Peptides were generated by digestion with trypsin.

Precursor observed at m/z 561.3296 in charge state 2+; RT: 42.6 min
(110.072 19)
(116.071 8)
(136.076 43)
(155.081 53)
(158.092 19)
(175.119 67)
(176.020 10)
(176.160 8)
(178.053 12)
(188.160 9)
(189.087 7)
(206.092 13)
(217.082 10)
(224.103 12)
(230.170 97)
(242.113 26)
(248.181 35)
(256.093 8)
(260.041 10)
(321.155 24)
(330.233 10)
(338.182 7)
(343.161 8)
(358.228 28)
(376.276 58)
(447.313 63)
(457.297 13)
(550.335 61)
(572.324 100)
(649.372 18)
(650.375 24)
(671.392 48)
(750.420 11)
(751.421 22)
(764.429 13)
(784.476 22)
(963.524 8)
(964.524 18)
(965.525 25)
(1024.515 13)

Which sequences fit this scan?
  [TMT6plex]-QVDVLYR (prob. 99%)

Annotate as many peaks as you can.
136.076 (Imm-Y), 158.092 (y1-17), 175.119 (y1), 230.170 (whole tag), 321.155 (y2-17), 330.233 (a1), 338.182 (y2), 358.228 (b1), 457.297 (b2), 550.335 (y4), 572.324 (b3), 671.392 (b4), 764.429 (y6), 784.476 (b5)

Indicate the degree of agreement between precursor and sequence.
Since the calculated m/z is 561.3295, the error works out to +0.3 ppm.

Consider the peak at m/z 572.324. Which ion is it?
For m/z 572.324, the assignment is b3: the first 3 residues (QVD), charge 1+.